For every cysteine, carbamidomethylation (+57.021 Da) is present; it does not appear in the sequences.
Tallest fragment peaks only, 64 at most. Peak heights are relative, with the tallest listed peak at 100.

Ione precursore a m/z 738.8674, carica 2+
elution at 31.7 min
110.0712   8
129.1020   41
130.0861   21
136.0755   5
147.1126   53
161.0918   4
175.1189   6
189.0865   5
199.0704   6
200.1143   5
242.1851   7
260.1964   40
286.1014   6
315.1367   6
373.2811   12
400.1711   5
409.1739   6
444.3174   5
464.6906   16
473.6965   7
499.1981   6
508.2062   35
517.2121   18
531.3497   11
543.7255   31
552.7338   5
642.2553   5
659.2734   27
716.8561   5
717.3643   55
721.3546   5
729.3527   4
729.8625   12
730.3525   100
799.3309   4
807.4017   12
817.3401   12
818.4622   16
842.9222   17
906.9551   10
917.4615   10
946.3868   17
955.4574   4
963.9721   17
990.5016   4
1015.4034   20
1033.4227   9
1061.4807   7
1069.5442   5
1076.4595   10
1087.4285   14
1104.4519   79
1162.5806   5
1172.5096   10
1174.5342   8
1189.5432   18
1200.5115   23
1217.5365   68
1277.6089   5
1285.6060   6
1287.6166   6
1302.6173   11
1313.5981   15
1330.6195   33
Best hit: [+43.0058]-RDTAGDASESALLK [0.75]; or something unlisted [0.25]
Neutral mass: 1475.720 Da
Marked peaks:
147.1126,y1
260.1964,y2
373.2811,y3
444.3174,y4
531.3497,y5
818.4622,y8
990.5016,y10
1162.5806,y12
1277.6089,y13
200.1143,b1
315.1367,b2
659.2734,b6
817.3401,b8
409.1739,b8 2+
946.3868,b9
473.6965,b9 2+
1033.4227,b10
517.2121,b10 2+
1104.4519,b11
552.7338,b11 2+
1217.5365,b12
1330.6195,b13
129.1020,y1-H2O
130.0861,y1-NH3
242.1851,y2-H2O
642.2553,b6-NH3
799.3309,b8-H2O
400.1711,b8-H2O 2+
464.6906,b9-H2O 2+
1015.4034,b10-H2O
508.2062,b10-H2O 2+
1087.4285,b11-NH3
543.7255,b11-H2O 2+
1200.5115,b12-NH3
1313.5981,b13-NH3
1076.4595,a11
1189.5432,a12
729.8625,p-H2O 2+
730.3525,p-NH3 2+

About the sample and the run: The study covers Homo sapiens and Mus musculus. Mouse cerebellum lysed in 8 M urea, in-solution trypsin digestion, label-free nLC-ESI-MS/MS on Orbitrap Exploris 480; sacsin immunoprecipitation eluates from differentiated SH-SY5Y cells analysed on Q Exactive HF. Sample details: strain: C57BL/6; material: cerebellum; genotype: wild type; extract: whole tissue lysate (8 M urea); method: Orbitrap Exploris 480. Proteins were cut into peptides with trypsin. Tandem mass spectra were obtained by HCD.